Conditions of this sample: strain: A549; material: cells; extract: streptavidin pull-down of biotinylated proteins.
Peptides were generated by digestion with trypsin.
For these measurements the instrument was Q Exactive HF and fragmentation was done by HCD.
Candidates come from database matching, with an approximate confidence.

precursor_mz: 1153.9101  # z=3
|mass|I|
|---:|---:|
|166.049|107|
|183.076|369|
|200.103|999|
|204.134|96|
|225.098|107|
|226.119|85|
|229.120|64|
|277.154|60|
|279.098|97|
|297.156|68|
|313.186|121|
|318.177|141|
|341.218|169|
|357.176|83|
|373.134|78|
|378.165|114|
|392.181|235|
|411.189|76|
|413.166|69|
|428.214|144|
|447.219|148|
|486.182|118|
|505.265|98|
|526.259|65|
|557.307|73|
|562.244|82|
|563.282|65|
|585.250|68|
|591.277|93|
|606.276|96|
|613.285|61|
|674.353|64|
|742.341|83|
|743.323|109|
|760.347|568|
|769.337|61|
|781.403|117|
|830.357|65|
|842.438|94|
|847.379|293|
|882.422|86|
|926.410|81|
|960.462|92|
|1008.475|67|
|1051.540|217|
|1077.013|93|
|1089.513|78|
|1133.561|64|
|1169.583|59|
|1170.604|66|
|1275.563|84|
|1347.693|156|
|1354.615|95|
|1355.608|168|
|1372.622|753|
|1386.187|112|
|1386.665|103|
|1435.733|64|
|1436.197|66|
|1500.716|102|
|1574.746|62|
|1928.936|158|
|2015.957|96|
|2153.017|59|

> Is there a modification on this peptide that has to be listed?
No, there is none to report.

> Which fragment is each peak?
- 204.134: y2 +GK
- 318.177: y3 +N
- 447.219: y4 +E
- 562.244: y5 +D
- 760.347: y7 +PT
- 847.379: y8 +S
- 960.462: y9 +L
- 1089.513: y10 +E
- 1275.563: y12 +GE
- 1372.622: y13 +P
- 1500.716: y14 +K
- 1928.936: y18
- 2015.957: y19 +S
- 1008.475: y19²⁺
- 2153.017: y20 +H
- 1077.013: y20²⁺
- 1133.561: y21²⁺ +I
- 200.103: b2 +AQ
- 313.186: b3 +L
- 428.214: b4 +D
- 591.277: b5 +Y
- 742.341: y7-H2O
- 743.323: y7-NH3
- 830.357: y8-NH3
- 1354.615: y13-H2O
- 183.076: b2-NH3
- 411.189: b4-NH3
- 563.282: a5
- 225.098: int HS
- 229.120: int LD
- 277.154: int LY
- 279.098: int DY
- 357.176: int QLD
- 378.165: int DYV
- 392.181: int LDY
- 413.166: int PGEE
- 505.265: int DLYL
- 557.307: int PMSLK
- 613.285: int PGEELS

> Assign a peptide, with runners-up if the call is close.
AQLDYVDLYLIHSPMSLKPGEELSPTDENGK
Conf.: 99%

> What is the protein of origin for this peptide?
Aldo-keto reductase family 1 member C3 (AKR1C3, P42330), residues 106 to 136.